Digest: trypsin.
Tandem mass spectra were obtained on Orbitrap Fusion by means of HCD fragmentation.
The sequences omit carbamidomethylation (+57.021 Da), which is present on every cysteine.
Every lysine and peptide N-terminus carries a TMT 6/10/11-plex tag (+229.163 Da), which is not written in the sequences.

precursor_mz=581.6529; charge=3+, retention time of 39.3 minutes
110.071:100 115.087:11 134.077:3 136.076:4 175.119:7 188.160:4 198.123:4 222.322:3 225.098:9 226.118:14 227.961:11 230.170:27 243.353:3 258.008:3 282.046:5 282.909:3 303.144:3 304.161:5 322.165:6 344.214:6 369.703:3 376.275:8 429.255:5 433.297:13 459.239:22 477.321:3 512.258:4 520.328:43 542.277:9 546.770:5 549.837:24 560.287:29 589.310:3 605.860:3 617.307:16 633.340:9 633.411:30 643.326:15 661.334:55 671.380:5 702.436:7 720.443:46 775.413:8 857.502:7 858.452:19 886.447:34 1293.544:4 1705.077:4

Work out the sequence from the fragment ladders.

The 3+ precursor at m/z 581.6529 corresponds to a neutral mass of 1741.937 Da.

Starting from water plus a proton (19.018), the y series reads from the C-terminus:
y1 376.275: +357.257 = K(+229.16)
y2 433.297: +57.022 = G
y3 520.328: +87.031 = S
y4 633.411: +113.083 = L/I
y5 720.443: +87.032 = S
y6 857.502: +137.059 = H
What remains between the final y ion and the whole peptide (MH+)? 885.44 = a stretch of undetermined residues

b series, read from the N-terminus, starting from a proton (1.007):
b1 344.214: +343.207 = N with the terminal +229.16
b2 459.239: +115.025 = D
b3 560.287: +101.048 = T
b4 661.334: +101.047 = T
b6 886.447: +225.113 = a gap consistent with P + Q

So far the sequence reads NDTT<gap 225.113>HSLSGK, with masses in place of the unread parts. L is written for L/I.

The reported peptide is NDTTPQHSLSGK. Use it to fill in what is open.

The gap of 225.113 is PQ, calculated 225.111.
Total: 1741.936 Da calculated, 1741.937 Da from the precursor.

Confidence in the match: near certain
Peak labels: 376.275 y1 | 433.297 y2 | 520.328 y3 | 633.411 y4 | 720.443 y5 | 857.502 y6 | 429.255 y6 2+ | 344.214 b1 | 459.239 b2 | 560.287 b3 | 661.334 b4 | 886.447 b6 | 512.258 b7 2+ | 702.436 y5-H2O | 542.277 b3-H2O | 643.326 b4-H2O | 546.770 b8-H2O 2+ | 633.340 a4 | 858.452 a6 | 198.123 internal PQ-CO | 225.098 internal HS | 226.118 internal PQ | 110.071 imm(H) | 230.170 tag ion